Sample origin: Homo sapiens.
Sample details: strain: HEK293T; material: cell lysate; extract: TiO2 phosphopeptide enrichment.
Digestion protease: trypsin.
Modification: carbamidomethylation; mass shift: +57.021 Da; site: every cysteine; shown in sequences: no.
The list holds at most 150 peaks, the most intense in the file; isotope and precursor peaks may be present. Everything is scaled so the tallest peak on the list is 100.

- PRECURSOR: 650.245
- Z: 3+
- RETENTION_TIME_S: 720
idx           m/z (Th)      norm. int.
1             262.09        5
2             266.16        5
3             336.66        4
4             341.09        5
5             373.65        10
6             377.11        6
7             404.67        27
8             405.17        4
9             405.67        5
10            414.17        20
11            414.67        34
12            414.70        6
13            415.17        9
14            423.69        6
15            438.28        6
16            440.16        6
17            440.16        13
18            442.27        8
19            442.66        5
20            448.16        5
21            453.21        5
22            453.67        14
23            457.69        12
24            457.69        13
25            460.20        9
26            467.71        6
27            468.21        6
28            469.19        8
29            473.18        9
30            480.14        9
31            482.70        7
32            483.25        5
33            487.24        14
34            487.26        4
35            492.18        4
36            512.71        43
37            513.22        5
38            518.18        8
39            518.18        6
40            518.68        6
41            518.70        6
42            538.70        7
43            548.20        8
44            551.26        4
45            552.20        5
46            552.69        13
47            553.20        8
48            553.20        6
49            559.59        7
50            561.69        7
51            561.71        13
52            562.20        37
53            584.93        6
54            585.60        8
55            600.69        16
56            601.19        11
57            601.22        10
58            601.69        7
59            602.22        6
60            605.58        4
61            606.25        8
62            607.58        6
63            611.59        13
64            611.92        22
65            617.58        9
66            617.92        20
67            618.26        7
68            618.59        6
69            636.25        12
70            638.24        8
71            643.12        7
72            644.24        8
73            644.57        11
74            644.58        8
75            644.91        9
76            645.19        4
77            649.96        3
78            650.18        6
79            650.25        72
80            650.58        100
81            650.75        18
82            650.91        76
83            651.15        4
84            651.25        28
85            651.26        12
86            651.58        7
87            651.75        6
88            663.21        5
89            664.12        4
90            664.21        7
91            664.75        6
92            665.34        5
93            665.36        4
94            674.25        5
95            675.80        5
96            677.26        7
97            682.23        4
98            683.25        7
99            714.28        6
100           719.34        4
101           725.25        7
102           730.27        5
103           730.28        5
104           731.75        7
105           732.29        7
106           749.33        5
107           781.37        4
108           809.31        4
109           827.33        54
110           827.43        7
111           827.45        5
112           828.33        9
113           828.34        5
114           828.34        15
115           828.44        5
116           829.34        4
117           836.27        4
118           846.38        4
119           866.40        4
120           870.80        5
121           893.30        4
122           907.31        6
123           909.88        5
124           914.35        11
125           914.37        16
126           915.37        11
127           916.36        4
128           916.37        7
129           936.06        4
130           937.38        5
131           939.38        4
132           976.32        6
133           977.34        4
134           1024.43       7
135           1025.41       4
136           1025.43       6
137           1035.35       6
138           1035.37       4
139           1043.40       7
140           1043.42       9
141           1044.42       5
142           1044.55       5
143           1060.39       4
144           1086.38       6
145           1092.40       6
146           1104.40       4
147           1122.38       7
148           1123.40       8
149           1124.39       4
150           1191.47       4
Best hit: HKSES(ph)PCESPY(ph)PNEK
P(correct): 0.70
Other possibilities: HKS(ph)ESPCESPY(ph)PNEK (prob. 0.30)
The peaks do not settle the modification site.
Source protein: THO complex subunit 2 (THOC2, Q8NI27) | Organism: Homo sapiens
Assigned peaks (first sequence):
- p+++ 13C, 650.58
- p+++ 13C2, 650.91
- p+++, 650.25
- y6+, 827.33
- b9-H3PO4++, 512.71
- p+++ 13C3, 651.25
- b7-H3PO4++, 404.67
- y6++, 414.17
- y7+, 914.37
- y4+, 487.24
- b7++, 453.67
- b9-H2O++, 552.69
- b9++, 561.71
- y7++, 457.69
- y7+ 13C, 915.37
- p-NH3+++, 644.57
- b10-H2O++, 601.22
- b6++, 373.65
- p-NH3+++ 13C, 644.91
- p-H3PO4+++, 617.58
- b9-H2O++ 13C, 553.20
- b8-H3PO4++, 469.19
- p-H2O+++, 644.24
- y11-H2O++, 725.25
- y8+, 1043.40
- y7+ 13C2, 916.37
- b11++, 731.75
- b9-H3PO4+, 1024.43
- b9+, 1122.38
- int CES, 377.11
- b8+, 1035.35
- b8++ 13C, 518.68
- b8++, 518.18
- b9-H3PO4+ 13C, 1025.43
- b8-H3PO4+, 937.38
- y5+, 730.28
- b2+, 266.16
- y6-H2O++, 405.17
- y6-H2O+, 809.31
- b14-NH3++, 893.30
- y8-H2O+, 1025.41
- b5-H3PO4+, 551.26
- b9-H2O+, 1104.40